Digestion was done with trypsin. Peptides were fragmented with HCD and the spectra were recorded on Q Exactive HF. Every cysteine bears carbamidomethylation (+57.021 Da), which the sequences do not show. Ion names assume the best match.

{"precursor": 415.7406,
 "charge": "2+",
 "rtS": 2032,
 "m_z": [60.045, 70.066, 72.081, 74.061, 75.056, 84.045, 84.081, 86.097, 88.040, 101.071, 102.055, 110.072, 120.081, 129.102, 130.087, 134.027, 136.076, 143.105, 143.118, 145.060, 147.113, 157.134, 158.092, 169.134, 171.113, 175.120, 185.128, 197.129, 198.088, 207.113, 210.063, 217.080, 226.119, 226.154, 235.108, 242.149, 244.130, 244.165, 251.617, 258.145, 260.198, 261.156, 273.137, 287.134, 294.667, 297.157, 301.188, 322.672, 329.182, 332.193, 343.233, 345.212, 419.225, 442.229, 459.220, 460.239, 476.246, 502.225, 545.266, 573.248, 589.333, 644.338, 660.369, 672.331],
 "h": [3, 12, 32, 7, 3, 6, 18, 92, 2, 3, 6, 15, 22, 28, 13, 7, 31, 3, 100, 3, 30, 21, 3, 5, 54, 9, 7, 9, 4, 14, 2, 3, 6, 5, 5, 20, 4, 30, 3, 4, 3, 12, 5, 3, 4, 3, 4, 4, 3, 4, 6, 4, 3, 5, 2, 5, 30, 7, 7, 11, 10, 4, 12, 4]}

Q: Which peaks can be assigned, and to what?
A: Imm-S = 60.045, Imm-K-17 = 84.081, Imm-L/I = 86.097, y1-18 = 129.102, y1-17 = 130.087, a2 = 143.118, internal-GS = 145.060, y1 = 147.113, internal-LA-28 = 157.134, b2 = 171.113, internal-LA = 185.128, b3 = 242.149, y2-17 = 244.130, internal-IGS = 258.145, y2 = 261.156, internal-AIGS = 329.182, y3 = 332.193, y4 = 419.225, y5-17 = 459.220, y5 = 476.246, y6 = 589.333, y7 = 660.369

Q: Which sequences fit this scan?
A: GLAIGSANK
Assignment confidence: very strong, 99%

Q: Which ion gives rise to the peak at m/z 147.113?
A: The peak at m/z 147.113 comes from y1, that is, the last residue (K), charge 1+.

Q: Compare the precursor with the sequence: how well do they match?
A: The computed m/z is 415.7402; the error is therefore +1.1 ppm.

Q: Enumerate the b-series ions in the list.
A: b2 and b3.

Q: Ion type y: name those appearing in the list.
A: y1, y2, y3, y4, y5, y6 and y7.